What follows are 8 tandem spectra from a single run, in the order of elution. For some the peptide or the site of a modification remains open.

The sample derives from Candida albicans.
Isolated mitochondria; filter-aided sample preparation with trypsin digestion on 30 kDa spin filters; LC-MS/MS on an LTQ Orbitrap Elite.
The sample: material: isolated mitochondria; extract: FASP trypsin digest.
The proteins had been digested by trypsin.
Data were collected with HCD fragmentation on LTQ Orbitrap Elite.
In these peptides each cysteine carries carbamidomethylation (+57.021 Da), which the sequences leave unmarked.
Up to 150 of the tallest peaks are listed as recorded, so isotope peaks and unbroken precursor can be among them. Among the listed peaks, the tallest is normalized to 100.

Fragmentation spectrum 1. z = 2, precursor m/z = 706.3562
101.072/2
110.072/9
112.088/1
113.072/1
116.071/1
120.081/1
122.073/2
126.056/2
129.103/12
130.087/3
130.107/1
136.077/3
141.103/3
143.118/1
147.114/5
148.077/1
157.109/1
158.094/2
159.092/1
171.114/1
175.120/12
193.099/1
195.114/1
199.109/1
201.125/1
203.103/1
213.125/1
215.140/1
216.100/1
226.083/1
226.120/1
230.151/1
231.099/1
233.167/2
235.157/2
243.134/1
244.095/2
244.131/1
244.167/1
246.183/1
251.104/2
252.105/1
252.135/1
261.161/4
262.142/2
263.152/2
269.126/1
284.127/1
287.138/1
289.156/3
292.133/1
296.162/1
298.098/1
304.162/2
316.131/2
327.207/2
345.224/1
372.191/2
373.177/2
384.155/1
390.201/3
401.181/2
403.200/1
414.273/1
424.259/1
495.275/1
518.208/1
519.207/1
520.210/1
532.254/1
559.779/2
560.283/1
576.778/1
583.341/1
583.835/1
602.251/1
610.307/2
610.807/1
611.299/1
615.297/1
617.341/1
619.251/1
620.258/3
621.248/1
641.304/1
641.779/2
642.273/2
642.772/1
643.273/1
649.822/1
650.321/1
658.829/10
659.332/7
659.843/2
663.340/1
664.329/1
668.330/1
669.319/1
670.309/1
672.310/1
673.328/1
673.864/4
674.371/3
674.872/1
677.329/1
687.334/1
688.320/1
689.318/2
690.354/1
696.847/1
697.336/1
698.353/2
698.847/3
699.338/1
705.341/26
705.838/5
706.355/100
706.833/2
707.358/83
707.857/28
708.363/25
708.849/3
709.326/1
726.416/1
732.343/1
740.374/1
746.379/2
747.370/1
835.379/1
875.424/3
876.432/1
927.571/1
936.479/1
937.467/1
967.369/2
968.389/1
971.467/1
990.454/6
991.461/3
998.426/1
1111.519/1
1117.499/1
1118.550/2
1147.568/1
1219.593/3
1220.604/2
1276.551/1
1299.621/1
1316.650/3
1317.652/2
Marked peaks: no ion series assigned
First choice: unassigned

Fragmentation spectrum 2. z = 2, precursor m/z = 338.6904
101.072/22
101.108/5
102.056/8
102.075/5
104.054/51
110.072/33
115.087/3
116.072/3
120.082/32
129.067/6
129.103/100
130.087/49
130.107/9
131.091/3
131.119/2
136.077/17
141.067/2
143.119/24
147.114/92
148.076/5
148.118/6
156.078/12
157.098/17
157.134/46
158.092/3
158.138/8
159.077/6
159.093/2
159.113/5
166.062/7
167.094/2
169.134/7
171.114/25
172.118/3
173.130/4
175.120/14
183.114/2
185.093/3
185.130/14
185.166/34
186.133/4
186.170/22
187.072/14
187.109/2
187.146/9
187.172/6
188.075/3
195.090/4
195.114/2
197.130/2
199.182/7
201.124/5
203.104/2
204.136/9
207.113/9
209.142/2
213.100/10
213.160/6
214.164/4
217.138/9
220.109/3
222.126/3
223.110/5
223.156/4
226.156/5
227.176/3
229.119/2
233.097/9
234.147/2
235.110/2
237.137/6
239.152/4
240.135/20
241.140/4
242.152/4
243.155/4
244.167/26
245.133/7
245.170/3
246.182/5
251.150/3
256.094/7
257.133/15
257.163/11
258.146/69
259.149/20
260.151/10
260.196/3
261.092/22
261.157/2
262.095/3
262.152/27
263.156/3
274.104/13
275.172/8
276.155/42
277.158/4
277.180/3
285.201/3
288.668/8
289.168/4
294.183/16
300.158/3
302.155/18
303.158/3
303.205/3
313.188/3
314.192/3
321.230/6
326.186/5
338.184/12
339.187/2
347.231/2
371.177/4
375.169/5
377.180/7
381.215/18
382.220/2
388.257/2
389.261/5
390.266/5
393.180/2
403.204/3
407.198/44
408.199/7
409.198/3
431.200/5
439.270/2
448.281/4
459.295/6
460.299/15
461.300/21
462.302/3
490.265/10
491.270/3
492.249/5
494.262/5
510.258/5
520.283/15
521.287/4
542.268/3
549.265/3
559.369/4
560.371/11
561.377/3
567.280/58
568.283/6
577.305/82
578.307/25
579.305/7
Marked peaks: no ion series assigned
First choice: no peptide assigned

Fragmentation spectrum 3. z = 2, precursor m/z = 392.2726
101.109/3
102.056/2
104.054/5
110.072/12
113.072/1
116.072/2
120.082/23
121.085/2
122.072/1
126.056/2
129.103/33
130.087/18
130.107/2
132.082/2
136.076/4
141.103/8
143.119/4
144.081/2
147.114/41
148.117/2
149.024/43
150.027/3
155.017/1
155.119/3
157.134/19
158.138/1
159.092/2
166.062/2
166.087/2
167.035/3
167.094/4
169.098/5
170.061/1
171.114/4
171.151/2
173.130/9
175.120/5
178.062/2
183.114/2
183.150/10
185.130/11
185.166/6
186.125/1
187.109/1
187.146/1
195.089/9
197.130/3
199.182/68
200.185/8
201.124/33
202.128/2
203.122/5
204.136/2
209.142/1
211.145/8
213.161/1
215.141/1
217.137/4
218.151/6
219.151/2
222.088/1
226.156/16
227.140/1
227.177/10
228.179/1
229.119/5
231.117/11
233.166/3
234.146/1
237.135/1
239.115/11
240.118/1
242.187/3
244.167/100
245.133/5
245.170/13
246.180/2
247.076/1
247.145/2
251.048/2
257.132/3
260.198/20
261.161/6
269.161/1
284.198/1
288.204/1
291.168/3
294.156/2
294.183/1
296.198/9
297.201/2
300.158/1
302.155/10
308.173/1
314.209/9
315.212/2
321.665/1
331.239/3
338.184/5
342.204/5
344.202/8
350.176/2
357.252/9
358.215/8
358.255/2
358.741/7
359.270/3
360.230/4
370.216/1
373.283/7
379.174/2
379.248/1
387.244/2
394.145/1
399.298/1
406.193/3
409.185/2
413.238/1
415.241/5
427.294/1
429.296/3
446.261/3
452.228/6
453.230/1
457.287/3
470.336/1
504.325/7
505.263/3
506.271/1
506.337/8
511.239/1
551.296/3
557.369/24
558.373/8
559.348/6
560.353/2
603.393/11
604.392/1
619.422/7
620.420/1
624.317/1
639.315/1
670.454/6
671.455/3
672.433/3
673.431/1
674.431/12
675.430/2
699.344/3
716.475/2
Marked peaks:
147.11 → y(1)
244.17 → y(2)
357.25 → y(3)
470.34 → y(4)
557.37 → y(5)
670.45 → y(6)
227.18 → b(2)
314.21 → b(3)
427.29 → b(4)
129.10 → y(1)-H2O
130.09 → y(1)-NH3
226.16 → y(2)-H2O
227.14 → y(2)-NH3
296.20 → b(3)-H2O
619.42 → b(6)-H2O
199.18 → a(2)
399.30 → a(4)
101.11 → immonium K
130.11 → y(1)-H2O 13C
148.12 → y(1) 13C
200.19 → a(2) 13C
228.18 → b(2) 13C
245.17 → y(2) 13C
297.20 → b(3)-H2O 13C
315.21 → b(3) 13C
358.26 → y(3) 13C
558.37 → y(5) 13C
620.42 → b(6)-H2O 13C
671.46 → y(6) 13C
First choice: LISLLPK - speculative; or ILSLIPK - speculative; or LSIPILK - speculative; or LISPIIK - speculative

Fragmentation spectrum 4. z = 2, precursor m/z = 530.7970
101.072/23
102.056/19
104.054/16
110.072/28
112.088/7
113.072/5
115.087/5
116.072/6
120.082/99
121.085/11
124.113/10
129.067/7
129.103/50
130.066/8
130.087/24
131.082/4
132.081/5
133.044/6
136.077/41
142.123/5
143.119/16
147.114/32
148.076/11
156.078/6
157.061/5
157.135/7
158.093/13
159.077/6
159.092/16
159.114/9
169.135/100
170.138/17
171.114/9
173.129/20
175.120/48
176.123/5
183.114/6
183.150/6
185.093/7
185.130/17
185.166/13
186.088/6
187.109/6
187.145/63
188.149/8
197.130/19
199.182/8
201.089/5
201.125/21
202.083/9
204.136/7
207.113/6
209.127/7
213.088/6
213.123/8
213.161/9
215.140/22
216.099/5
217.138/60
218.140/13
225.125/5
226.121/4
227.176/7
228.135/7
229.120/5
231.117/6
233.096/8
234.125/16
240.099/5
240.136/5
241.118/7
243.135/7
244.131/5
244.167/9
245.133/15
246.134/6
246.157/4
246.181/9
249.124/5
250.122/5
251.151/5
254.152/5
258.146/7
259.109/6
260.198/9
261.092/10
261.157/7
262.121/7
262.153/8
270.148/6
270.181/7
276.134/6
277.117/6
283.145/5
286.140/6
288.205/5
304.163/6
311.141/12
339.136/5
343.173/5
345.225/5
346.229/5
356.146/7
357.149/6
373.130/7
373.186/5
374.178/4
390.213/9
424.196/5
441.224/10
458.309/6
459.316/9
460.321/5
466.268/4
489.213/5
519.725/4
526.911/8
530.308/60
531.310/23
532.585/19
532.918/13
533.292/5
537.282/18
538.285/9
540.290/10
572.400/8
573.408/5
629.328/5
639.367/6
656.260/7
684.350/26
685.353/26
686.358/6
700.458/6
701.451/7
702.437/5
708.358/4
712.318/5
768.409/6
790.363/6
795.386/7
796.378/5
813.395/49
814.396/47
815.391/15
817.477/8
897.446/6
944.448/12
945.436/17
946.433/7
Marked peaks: no ion series assigned
First choice: no confident match

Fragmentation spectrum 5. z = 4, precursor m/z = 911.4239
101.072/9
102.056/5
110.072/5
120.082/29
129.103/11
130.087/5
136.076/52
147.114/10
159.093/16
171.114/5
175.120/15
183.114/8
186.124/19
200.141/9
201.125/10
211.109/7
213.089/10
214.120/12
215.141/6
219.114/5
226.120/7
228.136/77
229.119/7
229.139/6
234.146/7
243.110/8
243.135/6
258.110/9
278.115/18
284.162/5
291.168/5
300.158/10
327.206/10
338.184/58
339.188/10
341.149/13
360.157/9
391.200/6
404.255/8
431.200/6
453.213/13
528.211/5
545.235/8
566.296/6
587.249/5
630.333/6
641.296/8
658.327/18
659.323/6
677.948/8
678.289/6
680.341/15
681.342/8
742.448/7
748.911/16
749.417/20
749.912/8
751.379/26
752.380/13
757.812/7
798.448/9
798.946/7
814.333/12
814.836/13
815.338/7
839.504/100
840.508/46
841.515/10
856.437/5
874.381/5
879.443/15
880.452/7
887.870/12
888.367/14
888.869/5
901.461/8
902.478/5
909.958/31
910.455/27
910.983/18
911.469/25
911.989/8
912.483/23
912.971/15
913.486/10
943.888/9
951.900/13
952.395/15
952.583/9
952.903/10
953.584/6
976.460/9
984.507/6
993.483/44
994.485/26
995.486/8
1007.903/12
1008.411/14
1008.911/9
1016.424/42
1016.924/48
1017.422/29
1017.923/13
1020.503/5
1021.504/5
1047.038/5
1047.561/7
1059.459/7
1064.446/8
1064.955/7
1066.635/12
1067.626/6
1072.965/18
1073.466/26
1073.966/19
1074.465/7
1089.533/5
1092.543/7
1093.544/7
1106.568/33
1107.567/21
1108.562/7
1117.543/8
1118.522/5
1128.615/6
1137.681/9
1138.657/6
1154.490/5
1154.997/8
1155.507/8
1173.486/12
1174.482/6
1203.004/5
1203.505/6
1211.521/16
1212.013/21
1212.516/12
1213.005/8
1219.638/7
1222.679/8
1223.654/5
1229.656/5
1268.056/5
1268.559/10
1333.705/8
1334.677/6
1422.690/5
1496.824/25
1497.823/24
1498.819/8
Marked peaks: no ion series assigned
First choice: none found

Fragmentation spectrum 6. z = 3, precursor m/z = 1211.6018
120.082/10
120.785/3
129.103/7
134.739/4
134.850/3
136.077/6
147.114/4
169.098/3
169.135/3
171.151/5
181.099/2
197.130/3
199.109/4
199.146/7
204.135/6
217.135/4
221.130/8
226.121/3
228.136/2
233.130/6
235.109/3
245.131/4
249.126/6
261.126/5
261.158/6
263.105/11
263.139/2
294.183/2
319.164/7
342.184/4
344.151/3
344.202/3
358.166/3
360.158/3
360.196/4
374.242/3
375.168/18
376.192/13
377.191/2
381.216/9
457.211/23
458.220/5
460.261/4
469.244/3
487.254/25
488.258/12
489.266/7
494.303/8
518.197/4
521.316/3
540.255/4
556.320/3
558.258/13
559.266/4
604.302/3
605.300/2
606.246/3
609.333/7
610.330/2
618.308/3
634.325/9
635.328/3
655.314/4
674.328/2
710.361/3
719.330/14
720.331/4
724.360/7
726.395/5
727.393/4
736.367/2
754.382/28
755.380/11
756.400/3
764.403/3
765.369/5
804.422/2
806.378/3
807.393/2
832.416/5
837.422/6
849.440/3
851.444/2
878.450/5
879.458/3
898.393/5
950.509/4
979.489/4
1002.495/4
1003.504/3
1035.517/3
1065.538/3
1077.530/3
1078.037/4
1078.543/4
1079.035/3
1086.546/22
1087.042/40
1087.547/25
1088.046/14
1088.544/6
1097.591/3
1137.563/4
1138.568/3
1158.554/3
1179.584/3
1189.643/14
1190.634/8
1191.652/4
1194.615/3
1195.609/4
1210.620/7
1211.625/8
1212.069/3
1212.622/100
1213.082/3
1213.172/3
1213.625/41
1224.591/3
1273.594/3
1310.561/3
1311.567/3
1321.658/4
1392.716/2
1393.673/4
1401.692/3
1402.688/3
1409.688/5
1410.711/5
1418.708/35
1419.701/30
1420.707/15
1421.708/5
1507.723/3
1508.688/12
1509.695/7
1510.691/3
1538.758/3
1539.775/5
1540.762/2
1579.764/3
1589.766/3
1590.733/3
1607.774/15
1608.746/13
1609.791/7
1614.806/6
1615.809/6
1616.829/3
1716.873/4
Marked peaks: no ion series assigned
First choice: unidentified

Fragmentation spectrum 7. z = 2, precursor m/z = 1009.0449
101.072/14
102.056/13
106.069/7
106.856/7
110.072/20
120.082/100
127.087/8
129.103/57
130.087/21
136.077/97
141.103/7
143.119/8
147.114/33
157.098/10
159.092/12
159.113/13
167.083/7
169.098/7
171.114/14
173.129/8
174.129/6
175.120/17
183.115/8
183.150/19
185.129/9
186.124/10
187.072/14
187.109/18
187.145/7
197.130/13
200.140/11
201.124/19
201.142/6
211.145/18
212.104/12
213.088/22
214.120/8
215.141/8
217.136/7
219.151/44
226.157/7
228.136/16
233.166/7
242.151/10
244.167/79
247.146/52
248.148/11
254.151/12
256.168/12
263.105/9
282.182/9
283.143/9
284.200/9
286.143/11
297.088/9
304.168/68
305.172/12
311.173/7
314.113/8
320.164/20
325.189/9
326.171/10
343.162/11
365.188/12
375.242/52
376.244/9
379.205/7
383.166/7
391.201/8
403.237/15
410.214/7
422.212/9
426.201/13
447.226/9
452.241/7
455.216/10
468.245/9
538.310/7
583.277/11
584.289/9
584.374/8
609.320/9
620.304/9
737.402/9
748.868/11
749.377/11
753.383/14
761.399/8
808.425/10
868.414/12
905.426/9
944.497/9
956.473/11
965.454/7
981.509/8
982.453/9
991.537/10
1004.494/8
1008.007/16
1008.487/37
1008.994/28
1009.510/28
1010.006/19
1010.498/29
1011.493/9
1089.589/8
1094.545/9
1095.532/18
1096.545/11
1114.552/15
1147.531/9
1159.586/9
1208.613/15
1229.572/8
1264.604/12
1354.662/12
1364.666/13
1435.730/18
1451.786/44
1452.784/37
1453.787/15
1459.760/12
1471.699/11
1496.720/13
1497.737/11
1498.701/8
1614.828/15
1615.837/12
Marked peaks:
147.11 → y(1)
244.17 → y(2)
1451.79 → y(13)
247.15 → b(2)
304.17 → b(3)
403.24 → b(4)
129.10 → y(1)-H2O
130.09 → y(1)-NH3
226.16 → y(2)-H2O
219.15 → a(2)
375.24 → a(4)
256.17 → int VGV
286.14 → int GID
320.16 → int GVY
326.17 → int PDI
343.16 → int IDN
455.22 → int PDIE
583.28 → int PDIEQ
101.07 → immonium Q
102.06 → immonium E
120.08 → immonium F
136.08 → immonium Y
248.15 → b(2) 13C
305.17 → b(3) 13C
376.24 → a(4) 13C
1452.78 → y(13) 13C
1453.79 → y(13) 13C2
First choice: FVGVYPDIEQGIDNLIPK - good
Molecular formula: C94H145N21O28; Matched intensity: 43%; Residues the ladder does not order: F1-V2, P6-I16

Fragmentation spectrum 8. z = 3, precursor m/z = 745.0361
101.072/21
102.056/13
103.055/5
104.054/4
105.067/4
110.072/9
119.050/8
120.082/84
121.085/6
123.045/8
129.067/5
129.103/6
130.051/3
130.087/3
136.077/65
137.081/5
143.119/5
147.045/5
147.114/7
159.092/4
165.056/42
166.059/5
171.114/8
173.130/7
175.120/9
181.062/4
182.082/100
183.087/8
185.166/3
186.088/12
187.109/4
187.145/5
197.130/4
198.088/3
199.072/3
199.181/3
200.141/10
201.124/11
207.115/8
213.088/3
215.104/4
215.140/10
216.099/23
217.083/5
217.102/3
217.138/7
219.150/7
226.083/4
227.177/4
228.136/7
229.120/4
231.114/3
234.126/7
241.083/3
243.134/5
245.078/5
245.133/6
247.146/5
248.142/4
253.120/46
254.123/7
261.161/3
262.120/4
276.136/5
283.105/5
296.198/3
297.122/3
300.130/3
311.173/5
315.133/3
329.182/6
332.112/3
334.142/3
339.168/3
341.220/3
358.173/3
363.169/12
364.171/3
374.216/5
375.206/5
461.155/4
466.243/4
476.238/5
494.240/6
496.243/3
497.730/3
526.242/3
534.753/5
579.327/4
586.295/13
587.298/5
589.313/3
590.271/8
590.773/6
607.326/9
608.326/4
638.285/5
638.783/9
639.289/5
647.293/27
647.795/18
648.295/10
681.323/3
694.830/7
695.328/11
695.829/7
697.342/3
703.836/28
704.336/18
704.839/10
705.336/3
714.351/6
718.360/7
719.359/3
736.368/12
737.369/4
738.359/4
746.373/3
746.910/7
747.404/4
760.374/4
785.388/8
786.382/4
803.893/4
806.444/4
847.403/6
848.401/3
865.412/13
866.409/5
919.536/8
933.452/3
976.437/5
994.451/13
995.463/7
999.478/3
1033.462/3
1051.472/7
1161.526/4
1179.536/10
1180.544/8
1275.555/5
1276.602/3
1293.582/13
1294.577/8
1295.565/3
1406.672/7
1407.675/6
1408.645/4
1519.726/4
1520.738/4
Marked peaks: no ion series assigned
First choice: none found